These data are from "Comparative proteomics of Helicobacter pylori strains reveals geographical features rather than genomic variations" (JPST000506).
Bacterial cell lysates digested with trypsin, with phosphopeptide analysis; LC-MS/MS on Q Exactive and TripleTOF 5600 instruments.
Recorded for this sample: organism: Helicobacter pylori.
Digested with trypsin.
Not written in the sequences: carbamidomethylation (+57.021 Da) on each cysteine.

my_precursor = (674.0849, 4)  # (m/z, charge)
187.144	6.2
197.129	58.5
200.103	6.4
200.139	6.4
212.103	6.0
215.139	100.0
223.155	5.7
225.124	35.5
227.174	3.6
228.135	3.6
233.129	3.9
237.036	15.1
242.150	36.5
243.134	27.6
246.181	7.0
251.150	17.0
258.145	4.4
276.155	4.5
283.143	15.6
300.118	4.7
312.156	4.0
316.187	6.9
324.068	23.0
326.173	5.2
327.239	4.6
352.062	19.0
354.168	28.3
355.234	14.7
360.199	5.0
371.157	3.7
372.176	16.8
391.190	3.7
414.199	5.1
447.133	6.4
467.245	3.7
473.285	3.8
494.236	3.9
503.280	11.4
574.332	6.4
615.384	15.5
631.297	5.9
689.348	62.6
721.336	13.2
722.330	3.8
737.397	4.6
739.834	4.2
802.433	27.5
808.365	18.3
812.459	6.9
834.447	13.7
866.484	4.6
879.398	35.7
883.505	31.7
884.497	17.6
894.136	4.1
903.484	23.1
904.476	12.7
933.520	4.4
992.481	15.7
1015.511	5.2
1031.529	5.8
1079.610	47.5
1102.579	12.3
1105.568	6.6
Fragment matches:
223.16,a2
251.15,b2
258.15,y2-H2O
276.16,y2
494.24,b4
503.28,y4
631.30,b5
689.35,y6
739.83,b13++
802.43,y7
903.48,y8
1031.53,y9
1102.58,y10
Leading candidate: HLNEHGKEPSDAYLAQTLGENIEK, highly likely
Chemical formula: C116H181N33O41; Calculated mass: 2692.3093 Da; Mass error: +0.5 ppm; Bonds covered: 11 of 23; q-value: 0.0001; Order not shown by the fragments: H1-L2, N3-E4, G6-Y13, G19-E20, N21-I22, E23-K24